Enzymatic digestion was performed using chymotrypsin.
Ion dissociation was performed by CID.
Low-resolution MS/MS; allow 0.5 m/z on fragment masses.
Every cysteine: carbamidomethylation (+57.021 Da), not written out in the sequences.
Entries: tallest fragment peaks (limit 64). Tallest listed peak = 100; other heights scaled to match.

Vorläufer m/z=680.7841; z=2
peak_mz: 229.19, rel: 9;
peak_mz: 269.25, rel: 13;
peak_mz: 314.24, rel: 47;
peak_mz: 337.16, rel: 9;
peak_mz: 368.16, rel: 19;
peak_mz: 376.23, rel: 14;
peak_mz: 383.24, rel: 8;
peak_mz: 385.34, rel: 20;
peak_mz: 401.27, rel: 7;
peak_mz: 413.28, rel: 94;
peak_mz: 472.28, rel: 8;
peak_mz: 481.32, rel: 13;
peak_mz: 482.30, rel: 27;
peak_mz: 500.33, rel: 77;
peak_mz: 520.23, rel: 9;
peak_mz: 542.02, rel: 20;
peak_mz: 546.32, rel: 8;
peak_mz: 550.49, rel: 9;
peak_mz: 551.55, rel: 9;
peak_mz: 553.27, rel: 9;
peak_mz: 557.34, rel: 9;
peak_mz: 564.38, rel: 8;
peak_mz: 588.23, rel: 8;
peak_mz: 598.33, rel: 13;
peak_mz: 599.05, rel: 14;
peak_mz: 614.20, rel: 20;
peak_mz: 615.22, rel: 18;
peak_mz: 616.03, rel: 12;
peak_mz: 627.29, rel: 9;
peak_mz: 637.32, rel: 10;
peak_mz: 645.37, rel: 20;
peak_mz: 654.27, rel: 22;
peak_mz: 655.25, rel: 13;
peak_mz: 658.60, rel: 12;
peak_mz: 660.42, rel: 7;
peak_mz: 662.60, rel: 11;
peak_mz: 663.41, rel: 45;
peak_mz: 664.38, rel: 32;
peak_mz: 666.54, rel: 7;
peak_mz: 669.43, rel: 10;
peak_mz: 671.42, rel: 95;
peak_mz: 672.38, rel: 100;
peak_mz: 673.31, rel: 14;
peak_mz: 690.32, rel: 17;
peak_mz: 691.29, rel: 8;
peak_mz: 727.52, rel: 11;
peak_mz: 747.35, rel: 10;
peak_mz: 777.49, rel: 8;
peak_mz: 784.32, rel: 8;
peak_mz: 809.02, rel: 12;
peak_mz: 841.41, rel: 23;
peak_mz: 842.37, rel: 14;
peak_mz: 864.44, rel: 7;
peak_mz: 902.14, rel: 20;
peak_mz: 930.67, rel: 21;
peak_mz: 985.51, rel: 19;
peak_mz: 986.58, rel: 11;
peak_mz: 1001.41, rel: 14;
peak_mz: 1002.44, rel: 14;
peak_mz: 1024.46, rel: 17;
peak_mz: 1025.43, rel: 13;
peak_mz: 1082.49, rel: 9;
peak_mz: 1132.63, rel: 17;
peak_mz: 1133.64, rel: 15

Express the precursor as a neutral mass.
It is 1359.554 Da, since (m/z − 1.00728) × 2 gives that value.

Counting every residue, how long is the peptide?
Number of residues: 16.

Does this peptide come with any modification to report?
No, none to report.

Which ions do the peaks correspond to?
337.16 y4, 500.33 y5, 557.34 y6, 614.20 y7, 671.42 y8, 784.32 y9, 841.41 y10, 1001.41 y11, 520.23 b6, 690.32 b8, 747.35 b9, 1024.46 b12, 482.30 y5-H2O, 691.29 b8 M+1, 842.37 y10 M+1, 1025.43 b12 M+1

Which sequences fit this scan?
SSGGACGLGGGYGGGF
Confidence in the match: high

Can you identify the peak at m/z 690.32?
m/z 690.32 = b8; the first 8 residues (SSGGACGL), charge 1+.